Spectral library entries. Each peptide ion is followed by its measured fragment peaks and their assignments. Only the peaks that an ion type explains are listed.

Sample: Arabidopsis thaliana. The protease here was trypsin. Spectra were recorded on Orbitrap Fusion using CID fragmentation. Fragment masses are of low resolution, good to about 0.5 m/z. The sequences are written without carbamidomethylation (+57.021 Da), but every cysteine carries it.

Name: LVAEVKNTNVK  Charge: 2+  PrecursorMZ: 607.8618
461.19	30	y4
501.97	100	y9²⁺
575.40	38	y5
599.14	62	precursor-H2O²⁺
931.78	22	y8
969.65	18	b9
1002.76	44	y9
Probability: 0.95

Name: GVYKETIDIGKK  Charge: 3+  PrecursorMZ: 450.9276
157.11	19	b2
280.81	20	y5²⁺
332.26	28	y3
432.10	65	y11³⁺
516.28	20	y9²⁺
560.31	33	y5
597.91	100	y10²⁺
678.37	27	b6
Probability: 0.99

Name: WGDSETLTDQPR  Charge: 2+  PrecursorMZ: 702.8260
272.31	28	y2
400.26	38	y3
515.17	25	y4
575.19	27	b5
616.36	85	y5
676.25	25	b6
693.83	100	precursor-H2O²⁺
729.56	26	y6
789.33	24	b7
830.46	54	y7
Probability: 0.99